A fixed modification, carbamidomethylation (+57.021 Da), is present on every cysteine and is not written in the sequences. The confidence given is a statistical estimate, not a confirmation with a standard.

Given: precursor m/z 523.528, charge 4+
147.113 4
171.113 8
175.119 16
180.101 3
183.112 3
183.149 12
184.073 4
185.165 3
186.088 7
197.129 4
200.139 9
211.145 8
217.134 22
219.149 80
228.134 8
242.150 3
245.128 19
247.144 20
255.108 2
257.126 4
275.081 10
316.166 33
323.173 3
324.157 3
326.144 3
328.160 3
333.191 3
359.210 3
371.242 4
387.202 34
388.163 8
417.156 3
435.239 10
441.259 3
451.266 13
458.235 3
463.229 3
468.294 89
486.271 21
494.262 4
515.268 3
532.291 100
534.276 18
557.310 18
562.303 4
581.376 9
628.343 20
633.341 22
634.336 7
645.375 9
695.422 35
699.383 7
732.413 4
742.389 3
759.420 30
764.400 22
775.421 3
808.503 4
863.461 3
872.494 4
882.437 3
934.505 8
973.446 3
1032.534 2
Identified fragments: 175.12 (y1), 435.24 (y3), 532.29 (y4), 645.38 (y5), 759.42 (y6), 1032.53 (y8), 247.14 (b2), 562.30 (b5), 633.34 (b6), 732.41 (b7), 371.24 (y3-CH4SO), 468.29 (y4-CH4SO), 515.27 (y4-NH3), 581.38 (y5-CH4SO), 695.42 (y6-CH4SO), 742.39 (y6-NH3), 808.50 (y7-CH4SO), 219.15 (a2), 242.15 (int(AAV)), 257.13 (int(AAN)), 316.17 (int(PFA)), 328.16 (int(AAAN)), 387.20 (int(PFAA)), 388.16 (int(NCI)), 417.16 (int(AANC)), 486.27 (int(PFAAV)), 557.31 (int(PFAAVA))
Match: FVPFAAVAAANCINIPLM(+15.99)R, probability 0.99
Chemical formula: C95H151N25O24S2
Theoretical neutral mass: 2090.0805 Da

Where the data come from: The biological source of the sample is Homo sapiens. Sample conditions: material: cell line; strain: JHOS4. Proteins were subjected to digestion with trypsin. Fragmentation technique: HCD.